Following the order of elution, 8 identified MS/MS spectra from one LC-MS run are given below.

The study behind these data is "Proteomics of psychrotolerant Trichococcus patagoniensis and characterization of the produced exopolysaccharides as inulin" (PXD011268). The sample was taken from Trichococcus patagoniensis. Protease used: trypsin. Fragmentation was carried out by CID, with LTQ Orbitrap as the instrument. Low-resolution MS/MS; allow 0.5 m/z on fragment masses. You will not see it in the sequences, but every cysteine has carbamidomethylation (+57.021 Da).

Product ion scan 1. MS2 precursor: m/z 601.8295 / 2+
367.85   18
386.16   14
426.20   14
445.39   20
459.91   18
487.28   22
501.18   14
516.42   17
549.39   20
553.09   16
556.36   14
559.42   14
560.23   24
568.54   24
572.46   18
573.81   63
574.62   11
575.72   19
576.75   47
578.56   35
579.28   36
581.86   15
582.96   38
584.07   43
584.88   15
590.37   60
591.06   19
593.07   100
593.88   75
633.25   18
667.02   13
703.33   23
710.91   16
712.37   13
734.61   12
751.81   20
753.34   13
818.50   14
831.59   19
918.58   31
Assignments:
| m/z | ion |
|---|---|
| 445.39 | y4 |
| 459.91 | y8²⁺ |
| 516.42 | y9²⁺ |
| 556.36 | y5-H2O |
| 593.07 | parent-H2O²⁺ |
| 703.33 | y6 |
| 831.59 | y7 |
| 918.58 | y8 |
Peptide candidates: {"NGLSKEEAAKR": "99%"}

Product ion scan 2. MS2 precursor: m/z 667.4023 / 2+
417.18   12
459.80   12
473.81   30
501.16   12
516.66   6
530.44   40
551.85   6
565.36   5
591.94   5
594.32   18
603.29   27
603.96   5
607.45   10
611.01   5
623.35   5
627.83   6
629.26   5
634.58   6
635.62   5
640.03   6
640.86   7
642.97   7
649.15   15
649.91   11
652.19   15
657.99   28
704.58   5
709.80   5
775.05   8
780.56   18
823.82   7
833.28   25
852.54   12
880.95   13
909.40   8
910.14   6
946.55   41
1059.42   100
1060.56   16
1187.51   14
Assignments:
| m/z | ion |
|---|---|
| 417.18 | b7²⁺ |
| 473.81 | b8²⁺ |
| 501.16 | y4 |
| 530.44 | b9²⁺ |
| 594.32 | b10²⁺ |
| 833.28 | b7 |
| 909.40 | y8-H2O |
| 946.55 | b8 |
| 1059.42 | b9 |
| 1060.56 | b9 iso1 |
| 1187.51 | b10 |
Peptide candidates: {"LHREPAEIIKK": "99%"}

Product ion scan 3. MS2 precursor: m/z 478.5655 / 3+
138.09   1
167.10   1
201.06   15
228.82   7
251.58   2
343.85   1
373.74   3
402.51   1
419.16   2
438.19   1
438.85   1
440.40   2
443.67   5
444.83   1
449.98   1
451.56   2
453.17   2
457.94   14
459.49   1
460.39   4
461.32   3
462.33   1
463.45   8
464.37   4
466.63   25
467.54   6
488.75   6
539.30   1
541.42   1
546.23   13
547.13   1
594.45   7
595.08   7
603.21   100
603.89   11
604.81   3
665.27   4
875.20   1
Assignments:
| m/z | ion |
|---|---|
| 201.06 | a2 |
| 373.74 | y6²⁺ |
| 457.94 | b4 |
| 488.75 | y8²⁺ |
| 546.23 | y9²⁺ |
| 594.45 | y10-H2O²⁺ |
| 603.21 | y10²⁺ |
Peptide candidates: {"DLNDTENDTIKR": "90%"}

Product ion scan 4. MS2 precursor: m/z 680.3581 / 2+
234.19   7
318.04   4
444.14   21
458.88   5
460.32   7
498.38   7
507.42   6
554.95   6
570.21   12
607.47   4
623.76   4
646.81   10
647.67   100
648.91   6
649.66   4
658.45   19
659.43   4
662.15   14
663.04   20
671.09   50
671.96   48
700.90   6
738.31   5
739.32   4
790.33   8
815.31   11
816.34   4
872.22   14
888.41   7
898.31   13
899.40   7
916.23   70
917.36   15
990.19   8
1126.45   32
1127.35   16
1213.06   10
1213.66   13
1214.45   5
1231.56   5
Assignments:
| m/z | ion |
|---|---|
| 234.19 | y2 |
| 444.14 | y4 |
| 460.32 | y8²⁺ |
| 570.21 | b5 |
| 671.09 | parent-H2O²⁺ |
| 790.33 | y7 |
| 815.31 | b7 |
| 816.34 | b7 iso1 |
| 888.41 | a8 |
| 898.31 | b8-H2O |
| 916.23 | b8 |
| 917.36 | b8 iso1 |
| 1126.45 | b10 |
| 1127.35 | b10 iso1 |
| 1213.66 | b11 |
Peptide candidates: {"NVRAEMNTPLSK": "99%"}

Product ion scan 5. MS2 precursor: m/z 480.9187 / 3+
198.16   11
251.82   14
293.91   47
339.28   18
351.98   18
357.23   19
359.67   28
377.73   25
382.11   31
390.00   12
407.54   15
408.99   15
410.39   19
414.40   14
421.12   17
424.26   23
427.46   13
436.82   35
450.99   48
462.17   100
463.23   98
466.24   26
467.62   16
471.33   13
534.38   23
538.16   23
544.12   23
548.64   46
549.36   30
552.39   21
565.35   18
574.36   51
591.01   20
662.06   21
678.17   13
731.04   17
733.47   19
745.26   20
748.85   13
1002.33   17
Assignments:
| m/z | ion |
|---|---|
| 293.91 | y2 |
| 357.23 | b6-H2O²⁺ |
| 471.33 | b4-H2O |
| 538.16 | y4 |
| 565.35 | b10-H2O²⁺ |
| 574.36 | b10²⁺ |
Peptide candidates: {"MKKTELTAEDFK": "90%"}

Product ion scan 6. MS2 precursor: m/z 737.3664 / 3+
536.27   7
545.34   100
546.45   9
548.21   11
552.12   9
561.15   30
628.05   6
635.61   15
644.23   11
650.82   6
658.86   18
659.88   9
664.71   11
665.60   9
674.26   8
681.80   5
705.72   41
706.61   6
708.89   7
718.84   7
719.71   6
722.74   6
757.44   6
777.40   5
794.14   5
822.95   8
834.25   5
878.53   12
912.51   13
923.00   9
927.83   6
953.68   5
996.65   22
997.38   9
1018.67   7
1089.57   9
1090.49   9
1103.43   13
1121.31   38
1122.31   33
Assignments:
| m/z | ion |
|---|---|
| 536.27 | y9-H2O²⁺ |
| 545.34 | y9²⁺ |
| 548.21 | y4 |
| 552.12 | b10-H2O²⁺ |
| 561.15 | b10²⁺ |
| 644.23 | y11²⁺ |
| 664.71 | y17³⁺ |
| 674.26 | b12²⁺ |
| 708.89 | y12²⁺ |
| 794.14 | b7 |
| 996.65 | y17²⁺ |
| 1018.67 | b18²⁺ |
| 1089.57 | y9 |
| 1103.43 | b10-H2O |
| 1121.31 | b10 |
| 1122.31 | b10 iso1 |
Peptide candidates: {"FAPIHIDEPTPEESVEIMR": "90%"}

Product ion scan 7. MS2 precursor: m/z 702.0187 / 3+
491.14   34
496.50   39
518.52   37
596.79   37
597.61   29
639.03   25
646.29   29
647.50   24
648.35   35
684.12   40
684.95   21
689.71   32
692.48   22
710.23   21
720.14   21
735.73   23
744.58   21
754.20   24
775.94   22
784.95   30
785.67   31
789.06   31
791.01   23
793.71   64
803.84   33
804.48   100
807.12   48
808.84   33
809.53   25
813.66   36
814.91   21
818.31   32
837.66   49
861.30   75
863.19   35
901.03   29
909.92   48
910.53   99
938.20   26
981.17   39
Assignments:
| m/z | ion |
|---|---|
| 646.29 | b13²⁺ |
| 648.35 | y12²⁺ |
| 710.23 | b7 |
| 754.20 | y14²⁺ |
| 863.19 | y16²⁺ |
| 910.53 | y8 |
Peptide candidates: {"GSYAFALVDAQAPDVFYAAK": "90%"}

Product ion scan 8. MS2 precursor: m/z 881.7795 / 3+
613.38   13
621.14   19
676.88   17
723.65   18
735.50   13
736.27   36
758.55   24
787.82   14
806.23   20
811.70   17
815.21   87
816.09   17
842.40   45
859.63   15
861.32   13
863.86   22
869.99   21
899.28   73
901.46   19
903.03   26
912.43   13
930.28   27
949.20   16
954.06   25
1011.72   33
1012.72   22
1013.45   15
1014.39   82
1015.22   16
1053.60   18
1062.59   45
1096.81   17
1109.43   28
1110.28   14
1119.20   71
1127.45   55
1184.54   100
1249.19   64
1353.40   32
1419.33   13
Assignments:
| m/z | ion |
|---|---|
| 621.14 | y5 |
| 736.27 | y6 |
| 815.21 | b15²⁺ |
| 842.40 | b8 |
| 863.86 | b16-H2O²⁺ |
| 899.28 | y7 |
| 901.46 | y15²⁺ |
| 1011.72 | b18²⁺ |
| 1013.45 | y17-H2O²⁺ |
| 1014.39 | y8 |
| 1015.22 | y8 iso1 |
| 1053.60 | b19-H2O²⁺ |
| 1062.59 | b19²⁺ |
| 1109.43 | y9-H2O |
| 1110.28 | y9-H2O iso1 |
| 1119.20 | b20²⁺ |
| 1127.45 | y9 |
| 1184.54 | b21²⁺ |
| 1249.19 | b22²⁺ |
Peptide candidates: {"SKVIDGLEPITAEYLDYDTLMEK": "99%"}